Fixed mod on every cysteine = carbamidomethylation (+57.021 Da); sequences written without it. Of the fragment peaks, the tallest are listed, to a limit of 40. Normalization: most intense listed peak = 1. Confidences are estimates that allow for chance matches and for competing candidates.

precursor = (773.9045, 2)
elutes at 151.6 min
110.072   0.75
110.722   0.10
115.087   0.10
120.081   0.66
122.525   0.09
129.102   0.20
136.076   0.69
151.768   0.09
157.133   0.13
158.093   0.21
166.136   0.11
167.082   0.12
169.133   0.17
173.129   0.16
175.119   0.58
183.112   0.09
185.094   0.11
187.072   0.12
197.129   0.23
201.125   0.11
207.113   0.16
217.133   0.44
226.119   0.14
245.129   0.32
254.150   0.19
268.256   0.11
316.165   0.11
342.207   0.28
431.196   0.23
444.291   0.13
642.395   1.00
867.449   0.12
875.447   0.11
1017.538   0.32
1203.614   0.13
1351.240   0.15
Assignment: VPFADPYDPTVGLR (85%)
PTMs: none
Calculated monoisotopic mass: 1545.7827 Da
Intensity explained: 65%
Cleavages seen: 6 of 13
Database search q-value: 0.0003
Source protein: Spermatogenesis-associated protein 17 (CHLRE_11g482300v5, A0A2K3D8V0)
Residues: 379-392
Taxon: Chlamydomonas reinhardtii
Observed mass: 1545.794 Da
Termini: one end was not made by the enzyme
Marked peaks:
120.081,imm. F
136.076,imm. Y
158.093,y(1)-NH3
169.133,a(2)
173.129,int. TV-CO
175.119,y(1)
183.112,int. TV-H2O
187.072,int. AD
197.129,b(2)
201.125,int. TV
217.133,int. PF-CO
245.129,int. PF
316.165,int. PFA
431.196,int. PFAD
444.291,y(4)
642.395,y(6)
1017.538,y(9)
1203.614,y(11)

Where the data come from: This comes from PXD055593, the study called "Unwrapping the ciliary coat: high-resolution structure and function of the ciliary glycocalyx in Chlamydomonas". The sample was prepared from Chlamydomonas reinhardtii. Sample conditions: strain: M32; genotype: wild type; material: isolated cilia. The proteins underwent trypsin digestion. Spectra were acquired by HCD fragmentation; the instrument was Q Exactive HF.